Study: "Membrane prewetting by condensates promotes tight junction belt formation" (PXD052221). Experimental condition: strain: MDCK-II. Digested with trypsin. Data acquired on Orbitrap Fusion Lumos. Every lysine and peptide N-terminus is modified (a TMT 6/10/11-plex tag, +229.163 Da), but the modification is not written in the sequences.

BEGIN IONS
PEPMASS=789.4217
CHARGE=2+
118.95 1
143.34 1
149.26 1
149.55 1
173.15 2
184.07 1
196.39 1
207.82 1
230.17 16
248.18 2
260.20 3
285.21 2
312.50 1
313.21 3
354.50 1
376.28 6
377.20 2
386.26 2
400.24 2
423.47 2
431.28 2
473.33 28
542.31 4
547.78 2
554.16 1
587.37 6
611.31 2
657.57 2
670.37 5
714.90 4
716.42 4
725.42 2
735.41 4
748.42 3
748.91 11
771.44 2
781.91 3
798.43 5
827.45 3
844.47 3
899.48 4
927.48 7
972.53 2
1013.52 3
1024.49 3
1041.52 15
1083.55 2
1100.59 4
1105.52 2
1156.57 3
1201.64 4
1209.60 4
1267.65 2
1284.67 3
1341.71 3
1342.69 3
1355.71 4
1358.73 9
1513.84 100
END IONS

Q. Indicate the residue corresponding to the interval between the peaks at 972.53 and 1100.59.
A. The separation is 128.06, consistent with glutamine (Q) at residue mass 128.06.

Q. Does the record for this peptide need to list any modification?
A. Yep: oxidation on M1.

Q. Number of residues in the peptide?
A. The peptide is 9 residues long.

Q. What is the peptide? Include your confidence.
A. M[Oxidation]TQQQENPK - 0.99

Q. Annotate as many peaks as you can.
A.
m/z 230.17: cleaved tag
m/z 376.28: y1
m/z 377.20: b1
m/z 473.33: y2
m/z 542.31: b3-CH4SO
m/z 587.37: y3
m/z 670.37: b4-CH4SO
m/z 716.42: y4
m/z 798.43: b5-CH4SO
m/z 827.45: y5-NH3
m/z 844.47: y5
m/z 927.48: b6-CH4SO
m/z 972.53: y6
m/z 1041.52: b7-CH4SO
m/z 1083.55: y7-NH3
m/z 1100.59: y7
m/z 1105.52: b7
m/z 1201.64: y8

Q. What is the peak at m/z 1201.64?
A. You are looking at y8 at m/z 1201.64, which corresponds to the last 8 residues (TQQQENPK), charge 1+.

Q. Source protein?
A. Protein flightless-1 homolog (FLII, A0A8C0LY67), residues 1025 to 1033.

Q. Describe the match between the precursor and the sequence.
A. The error is +0.2 ppm relative to the theoretical m/z of 789.4215.

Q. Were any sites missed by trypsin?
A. Missed cleavages: none.